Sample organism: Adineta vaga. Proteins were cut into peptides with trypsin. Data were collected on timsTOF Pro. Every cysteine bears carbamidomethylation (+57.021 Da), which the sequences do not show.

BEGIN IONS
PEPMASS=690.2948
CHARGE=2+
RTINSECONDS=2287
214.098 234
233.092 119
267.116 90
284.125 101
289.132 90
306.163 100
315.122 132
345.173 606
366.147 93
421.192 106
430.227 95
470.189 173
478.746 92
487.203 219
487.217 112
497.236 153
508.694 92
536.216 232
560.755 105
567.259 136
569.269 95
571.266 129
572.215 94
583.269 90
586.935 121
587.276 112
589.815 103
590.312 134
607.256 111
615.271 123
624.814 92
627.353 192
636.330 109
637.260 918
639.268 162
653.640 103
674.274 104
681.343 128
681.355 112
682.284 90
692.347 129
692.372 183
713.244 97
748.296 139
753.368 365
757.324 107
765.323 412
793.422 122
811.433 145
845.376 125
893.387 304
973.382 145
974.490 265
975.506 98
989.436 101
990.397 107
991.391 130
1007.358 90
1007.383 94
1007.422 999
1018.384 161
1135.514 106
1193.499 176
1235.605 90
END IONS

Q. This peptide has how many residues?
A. 10 residues in total.

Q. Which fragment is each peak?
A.
- y(8), 1007.42
- y(5), 637.26
- a(2), 345.17
- y(6), 765.32
- y(7), 893.39
- y(4), 536.22
- b(3), 487.20
- y(9), 1193.50
- b(3)-NH3, 470.19
- y(6)-NH3, 748.30
- b(4), 615.27
- a(4), 587.28
- y(8)-NH3, 990.40
- y(3), 421.19
- y(2), 306.16
- y(2)-NH3, 289.13

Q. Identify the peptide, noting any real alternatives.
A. WWNQQTDDMR
Confidence: firm, 99%
Other possibilities: n/a

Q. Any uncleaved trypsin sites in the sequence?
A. Count: 0.

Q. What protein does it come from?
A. Alpha-mannosidase (IZO911_LOCUS31857, A0A815AY25, Adineta steineri), residues 105 to 114 (not unique: other genes encoding it, 2).